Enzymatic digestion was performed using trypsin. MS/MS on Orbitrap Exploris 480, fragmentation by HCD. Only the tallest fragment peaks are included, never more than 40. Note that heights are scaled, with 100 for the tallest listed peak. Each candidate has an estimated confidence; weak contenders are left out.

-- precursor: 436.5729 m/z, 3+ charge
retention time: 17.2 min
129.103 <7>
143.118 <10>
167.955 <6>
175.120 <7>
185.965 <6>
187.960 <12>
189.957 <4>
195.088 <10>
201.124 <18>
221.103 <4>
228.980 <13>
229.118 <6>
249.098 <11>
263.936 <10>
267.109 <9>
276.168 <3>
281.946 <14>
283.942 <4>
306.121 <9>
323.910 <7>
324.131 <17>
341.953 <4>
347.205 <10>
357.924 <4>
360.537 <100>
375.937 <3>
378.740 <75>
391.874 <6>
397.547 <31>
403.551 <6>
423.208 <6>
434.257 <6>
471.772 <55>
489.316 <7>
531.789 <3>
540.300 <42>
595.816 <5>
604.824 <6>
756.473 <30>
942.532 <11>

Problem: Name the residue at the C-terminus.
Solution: Arginine [R].

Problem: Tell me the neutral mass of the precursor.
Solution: The m/z less the proton mass (1.00728), all multiplied by 3, is 1306.697 Da.

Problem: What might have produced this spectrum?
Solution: VEHGEPGLK(+14.02)ATR, high

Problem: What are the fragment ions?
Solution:
mz,ion
175.120,y1
195.088,int(HG)
201.124,a2
229.118,b2
249.098,int(EH-18)
267.109,int(EH)
276.168,y2
306.121,int(EHG-18)
324.131,int(EHG)
347.205,y3
360.537,y10^3
378.740,y7^2
403.551,y11^3
434.257,y8-18^2
471.772,y9^2
489.316,y4
531.789,y10-17^2
540.300,y10^2
595.816,y11-18^2
604.824,y11^2
756.473,y7
942.532,y9